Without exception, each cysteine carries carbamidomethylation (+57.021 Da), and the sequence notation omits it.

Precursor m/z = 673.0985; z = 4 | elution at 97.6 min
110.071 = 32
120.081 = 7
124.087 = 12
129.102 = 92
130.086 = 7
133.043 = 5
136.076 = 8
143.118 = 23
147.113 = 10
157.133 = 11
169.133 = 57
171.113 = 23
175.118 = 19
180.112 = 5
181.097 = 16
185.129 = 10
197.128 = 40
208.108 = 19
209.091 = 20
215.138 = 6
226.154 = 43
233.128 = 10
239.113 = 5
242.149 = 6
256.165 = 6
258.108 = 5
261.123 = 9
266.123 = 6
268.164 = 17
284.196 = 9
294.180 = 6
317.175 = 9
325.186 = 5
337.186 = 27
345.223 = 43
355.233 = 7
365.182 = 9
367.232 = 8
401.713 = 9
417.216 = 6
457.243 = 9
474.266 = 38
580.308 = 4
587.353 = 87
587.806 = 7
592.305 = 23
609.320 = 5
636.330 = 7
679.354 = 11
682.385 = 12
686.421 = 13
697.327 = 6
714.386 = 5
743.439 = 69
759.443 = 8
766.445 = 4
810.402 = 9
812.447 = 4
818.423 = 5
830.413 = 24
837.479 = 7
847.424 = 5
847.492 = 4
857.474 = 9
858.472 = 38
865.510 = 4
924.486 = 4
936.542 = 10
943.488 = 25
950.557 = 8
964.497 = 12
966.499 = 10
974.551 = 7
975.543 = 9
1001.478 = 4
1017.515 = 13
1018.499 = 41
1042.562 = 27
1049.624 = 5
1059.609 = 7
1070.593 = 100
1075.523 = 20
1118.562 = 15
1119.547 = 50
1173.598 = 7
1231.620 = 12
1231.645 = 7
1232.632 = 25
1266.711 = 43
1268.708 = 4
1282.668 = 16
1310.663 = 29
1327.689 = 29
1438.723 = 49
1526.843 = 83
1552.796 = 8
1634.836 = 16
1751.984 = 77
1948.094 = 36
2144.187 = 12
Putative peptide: QPGVIDSHLVM(+15.99)HQLTCNGVLEGIR - good
PTMs: oxidation on M11; Molecular formula: C114H189N35O36S2; Theoretical neutral mass: 2688.3476 Da; Mass error: +6.4 ppm; Explained intensity: 25%; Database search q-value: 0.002; Taxon: Apis mellifera; Precursor neutral mass: 2688.365 Da; Order taken from the database: Q1-P2, G3-Q13, G22-I23
Peak assignments:
  175.12 y1+ +R
  345.22 y3+ +GI
  474.27 y4+ +E
  587.35 y5+ +L
  294.18 y5++
  686.42 y6+ +V
  743.44 y7+ +G
  857.47 y8+ +N
  1017.52 y9+ +C
  1118.56 y10+ +T
  1231.65 y11+ +L
  1232.63 y22++
  457.24 y4-NH3+
  208.11 b2-H2O+
  209.09 b2-NH3+
  365.18 b4-NH3+
  592.31 b6-H2O+
  367.23 internal PGVI
  110.07 H immonium
  133.04 C(cam) immonium

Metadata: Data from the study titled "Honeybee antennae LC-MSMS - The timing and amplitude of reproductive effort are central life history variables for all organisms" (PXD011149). The material is from Apis mellifera. The study asks why honey bees selected for royal jelly production raise far more queens, focusing on sensory differences in nurse bees. Antennal proteomes of nurse bees from unselected Italian bees and royal jelly bees (3 colonies each) were compared by label-free quantification. Proteolytic enzyme: trypsin. MS/MS acquired on Q Exactive.